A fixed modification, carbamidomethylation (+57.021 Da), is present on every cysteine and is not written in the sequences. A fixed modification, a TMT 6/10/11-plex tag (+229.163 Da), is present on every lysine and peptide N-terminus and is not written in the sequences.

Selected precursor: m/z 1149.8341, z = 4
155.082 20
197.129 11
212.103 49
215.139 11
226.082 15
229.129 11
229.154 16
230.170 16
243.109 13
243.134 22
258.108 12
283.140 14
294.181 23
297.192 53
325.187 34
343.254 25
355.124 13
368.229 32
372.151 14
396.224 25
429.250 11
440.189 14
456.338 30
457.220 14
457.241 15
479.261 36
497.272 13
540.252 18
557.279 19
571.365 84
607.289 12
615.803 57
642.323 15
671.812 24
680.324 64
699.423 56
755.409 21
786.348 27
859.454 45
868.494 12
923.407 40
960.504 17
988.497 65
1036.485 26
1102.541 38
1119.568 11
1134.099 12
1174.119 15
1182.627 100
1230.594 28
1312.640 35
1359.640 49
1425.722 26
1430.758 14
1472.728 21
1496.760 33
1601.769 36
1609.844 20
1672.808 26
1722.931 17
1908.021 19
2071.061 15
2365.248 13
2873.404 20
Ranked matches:
#1 LLDQCENQELEAPGGIATPPVYGQLLALYLLHNDM[Oxidation]NNAR	good, 90%
Modified residues: oxidation on M35 | Error: +1.8 ppm | Intensity explained: 60% | Cleavages seen: 13 of 38 | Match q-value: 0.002 | Species: Homo sapiens
Assignments:
m/z 212.10: internal PGG
m/z 229.13: y2-NH3
m/z 230.17: whole tag
m/z 283.14: internal APGG
m/z 294.18: internal PPV
m/z 325.19: internal PGGI
m/z 343.25: b1
m/z 372.15: internal ENQ
m/z 396.22: internal PGGIA
m/z 456.34: b2
m/z 457.22: y4-NH3
m/z 457.24: internal PPVY
m/z 497.27: internal PGGIAT
m/z 557.28: y5-CH4SO
m/z 571.37: b3
m/z 607.29: y10^2+
m/z 642.32: internal PPVYGQ
m/z 699.42: b4
m/z 786.35: y7-CH4SO
m/z 859.45: b5
m/z 923.41: y8-CH4SO
m/z 960.50: a6
m/z 988.50: b6
m/z 1036.49: y9-CH4SO
m/z 1102.54: b7
m/z 1230.59: b8
m/z 1312.64: y11-CH4SO
m/z 1359.64: b9
m/z 1425.72: y12-CH4SO
m/z 1472.73: b10
m/z 1496.76: y13-CH4SO
m/z 1601.77: b11
m/z 1609.84: y14-CH4SO
m/z 1672.81: b12
m/z 1722.93: y15-CH4SO
m/z 2071.06: y18-CH4SO

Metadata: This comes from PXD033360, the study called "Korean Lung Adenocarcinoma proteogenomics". Sample source (organism): Homo sapiens. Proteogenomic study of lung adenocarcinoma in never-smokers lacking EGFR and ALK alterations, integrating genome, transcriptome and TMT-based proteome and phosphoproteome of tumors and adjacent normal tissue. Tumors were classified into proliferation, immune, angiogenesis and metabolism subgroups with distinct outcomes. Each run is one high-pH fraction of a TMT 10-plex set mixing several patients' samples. The sample: material: lung tissue; clinical group: never-smoker lung adenocarcinoma without EGFR or ALK alteration; extract: tryptic peptides, high-pH reversed-phase fraction, global proteome; fraction: 9. Enzymatic digestion was performed using trypsin. Spectra were acquired by HCD fragmentation; the instrument was Q Exactive.